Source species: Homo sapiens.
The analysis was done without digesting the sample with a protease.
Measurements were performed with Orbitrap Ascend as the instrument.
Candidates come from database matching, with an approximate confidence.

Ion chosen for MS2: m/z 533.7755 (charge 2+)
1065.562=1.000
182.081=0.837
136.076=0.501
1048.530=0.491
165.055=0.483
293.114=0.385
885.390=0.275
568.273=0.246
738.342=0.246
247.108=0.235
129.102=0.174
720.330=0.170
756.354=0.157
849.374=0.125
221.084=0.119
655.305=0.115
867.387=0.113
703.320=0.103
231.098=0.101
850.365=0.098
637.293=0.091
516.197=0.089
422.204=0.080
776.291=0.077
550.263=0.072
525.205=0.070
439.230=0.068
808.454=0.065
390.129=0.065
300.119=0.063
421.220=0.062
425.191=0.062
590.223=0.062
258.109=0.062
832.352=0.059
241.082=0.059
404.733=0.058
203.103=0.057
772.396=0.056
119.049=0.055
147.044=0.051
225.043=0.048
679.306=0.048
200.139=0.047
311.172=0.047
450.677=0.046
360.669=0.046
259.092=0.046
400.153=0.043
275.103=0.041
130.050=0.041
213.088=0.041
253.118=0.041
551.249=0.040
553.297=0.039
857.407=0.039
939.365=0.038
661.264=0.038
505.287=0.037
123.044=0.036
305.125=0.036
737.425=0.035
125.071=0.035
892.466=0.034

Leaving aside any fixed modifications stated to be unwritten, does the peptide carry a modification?
No, nothing to report.

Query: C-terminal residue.
Y = tyrosine.

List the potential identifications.
EEAKIKDAY
Match confidence: 99%

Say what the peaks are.
imm Y (136.076) | y1 (182.081) | a2 (231.098) | b2-H2O (241.082) | y2 (253.118) | b2 (259.092) | y7(2+) (404.733) | b5-H2O (553.297) | y6 (737.425) | y7 (808.454)